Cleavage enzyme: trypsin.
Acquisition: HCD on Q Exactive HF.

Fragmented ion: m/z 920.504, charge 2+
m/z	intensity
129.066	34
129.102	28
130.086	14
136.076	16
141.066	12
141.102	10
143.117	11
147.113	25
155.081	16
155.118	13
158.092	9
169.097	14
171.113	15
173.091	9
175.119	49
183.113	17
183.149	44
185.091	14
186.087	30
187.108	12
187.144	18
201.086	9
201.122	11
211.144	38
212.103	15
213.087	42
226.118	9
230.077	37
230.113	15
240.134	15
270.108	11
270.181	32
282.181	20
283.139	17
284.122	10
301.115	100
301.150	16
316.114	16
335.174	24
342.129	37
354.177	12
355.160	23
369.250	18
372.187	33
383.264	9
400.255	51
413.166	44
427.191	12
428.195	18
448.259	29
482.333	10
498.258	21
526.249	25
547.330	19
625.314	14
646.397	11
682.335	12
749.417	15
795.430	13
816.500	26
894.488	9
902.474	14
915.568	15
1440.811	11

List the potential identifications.
AGGDVPDEALVGLVVLGMK
Confidence: firm
Lower-ranked matches: none in contention

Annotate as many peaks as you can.
b2 (129.066), y1-H2O (129.102), y1-NH3 (130.086), y1 (147.113), a3 (158.092), b3 (186.087), int GGD (230.077), int LVG (270.181), b4 (301.115), int DEA (316.114), y3 (335.174), int PDE (342.129), int VGLV (369.250), int LVGL (383.264), int PDEA (413.166), y4 (448.259), int PDEAL (526.249), y5 (547.330), int PDEALV (625.314), y6 (646.397), y8 (816.500), y9 (915.568), y14 (1440.811)

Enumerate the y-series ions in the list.
y1, y3, y4, y5, y6, y8, y9 and y14.

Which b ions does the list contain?
b2, b3 and b4.